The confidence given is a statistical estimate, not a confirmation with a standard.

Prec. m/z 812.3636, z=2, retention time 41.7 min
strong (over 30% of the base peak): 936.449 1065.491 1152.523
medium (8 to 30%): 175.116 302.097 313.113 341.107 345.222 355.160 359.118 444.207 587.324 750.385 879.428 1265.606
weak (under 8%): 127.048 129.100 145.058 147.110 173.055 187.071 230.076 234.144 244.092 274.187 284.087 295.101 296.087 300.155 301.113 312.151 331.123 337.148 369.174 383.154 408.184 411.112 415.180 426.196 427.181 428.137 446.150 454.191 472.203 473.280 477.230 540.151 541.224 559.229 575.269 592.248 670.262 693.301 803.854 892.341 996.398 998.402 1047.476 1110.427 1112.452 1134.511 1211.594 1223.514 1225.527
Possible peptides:
- GN(+0.98)GELSEGEYNQAVR (98%)
PTMs: deamidation on N2
Chemical formula: C66H102N20O28
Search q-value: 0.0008
What each peak is:
173.055: b2
175.116: y1
187.071: internal-GE
230.076: b3
274.187: y2
284.087: internal-N(+0.98)GE-H2O
300.155: internal-GEL
302.097: internal-N(+0.98)GE
331.123: a4
341.107: b4-H2O
345.222: y3
359.118: b4
415.180: internal-N(+0.98)GEL
444.207: a5
454.191: b5-H2O
472.203: b5
473.280: y4
541.224: b6-H2O
559.229: b6
587.324: y5
670.262: b7-H2O
750.385: y6
803.854: parent-NH3^2
879.428: y7
936.449: y8
1047.476: y9-H2O
1065.491: y9
1134.511: y10-H2O
1152.523: y10
1265.606: y11

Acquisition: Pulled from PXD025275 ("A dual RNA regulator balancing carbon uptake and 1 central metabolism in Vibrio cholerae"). The sample under study is from Vibrio cholerae O1 biovar El Tor str. N16961. Sample details: material: cell lysate immunoprecipitate; genotype: wild type with SPA-tagged vcdP over-expression plasmid; treatment: anti-FLAG pull-down; medium: LB; time: mid-log phase. The sample was digested using trypsin. Instrument: Q Exactive Plus, HCD.